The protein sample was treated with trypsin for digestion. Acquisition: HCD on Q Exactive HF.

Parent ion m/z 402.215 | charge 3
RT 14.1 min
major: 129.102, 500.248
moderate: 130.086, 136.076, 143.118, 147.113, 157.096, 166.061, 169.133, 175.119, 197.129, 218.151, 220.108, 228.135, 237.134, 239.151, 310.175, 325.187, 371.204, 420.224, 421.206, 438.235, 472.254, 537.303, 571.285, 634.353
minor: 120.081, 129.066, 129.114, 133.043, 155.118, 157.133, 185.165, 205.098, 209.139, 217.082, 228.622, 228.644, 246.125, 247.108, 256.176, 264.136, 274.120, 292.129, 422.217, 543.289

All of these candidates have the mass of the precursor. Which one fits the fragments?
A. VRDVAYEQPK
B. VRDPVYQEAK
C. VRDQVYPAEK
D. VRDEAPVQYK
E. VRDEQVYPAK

Which one? D, VRDEAPVQYK. The b and y ions that match come to 3 for A, 4 for B, 3 for C, 9 for D and 5 for E.

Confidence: almost certain, 99%
Fragment assignments: b2-NH3++ (120.08), y1-H2O (129.10), Imm-R (129.11), y1-NH3 (130.09), Imm-Y (136.08), y1 (147.11), b2-NH3 (239.15), b2 (256.18), y2 (310.18), int PVQ (325.19), b3 (371.20), y3-H2O (420.22), y3-NH3 (421.21), y3 (438.24), a4 (472.25), b4 (500.25), y4 (537.30), a5 (543.29), b5 (571.29), y5 (634.35)